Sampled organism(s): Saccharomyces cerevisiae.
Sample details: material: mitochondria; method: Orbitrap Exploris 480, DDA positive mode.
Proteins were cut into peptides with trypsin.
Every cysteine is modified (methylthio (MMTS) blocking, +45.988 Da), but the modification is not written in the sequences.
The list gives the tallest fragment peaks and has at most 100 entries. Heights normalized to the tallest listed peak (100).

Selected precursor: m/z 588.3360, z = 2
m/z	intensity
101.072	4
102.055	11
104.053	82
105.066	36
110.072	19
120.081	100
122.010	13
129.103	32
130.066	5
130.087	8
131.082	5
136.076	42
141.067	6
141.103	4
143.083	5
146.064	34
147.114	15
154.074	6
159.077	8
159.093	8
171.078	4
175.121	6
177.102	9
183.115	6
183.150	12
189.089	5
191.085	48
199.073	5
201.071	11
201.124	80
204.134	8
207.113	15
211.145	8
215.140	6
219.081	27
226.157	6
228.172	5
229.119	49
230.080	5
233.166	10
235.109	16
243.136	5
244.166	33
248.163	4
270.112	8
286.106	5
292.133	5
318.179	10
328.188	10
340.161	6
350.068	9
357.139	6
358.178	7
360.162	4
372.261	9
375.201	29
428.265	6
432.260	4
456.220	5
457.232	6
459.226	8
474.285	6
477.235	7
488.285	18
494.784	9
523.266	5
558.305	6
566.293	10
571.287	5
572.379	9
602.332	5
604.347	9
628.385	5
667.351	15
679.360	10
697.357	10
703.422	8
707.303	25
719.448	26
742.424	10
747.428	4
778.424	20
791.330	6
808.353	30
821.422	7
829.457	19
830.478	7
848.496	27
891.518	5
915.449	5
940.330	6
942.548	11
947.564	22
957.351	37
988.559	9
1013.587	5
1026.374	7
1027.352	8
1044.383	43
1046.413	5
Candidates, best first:
- KAFPNM[Oxidation]VKPK [60%]
Measured neutral mass: 1174.657 Da
Ion assignments: {"104.053": "imm M", "120.081": "imm F", "129.103": "y1-H2O", "130.087": "y1-NH3", "147.114": "y1", "183.115": "b2-NH3", "226.157": "y2-H2O", "244.166": "y2", "372.261": "y3", "558.305": "b5", "829.457": "y7"}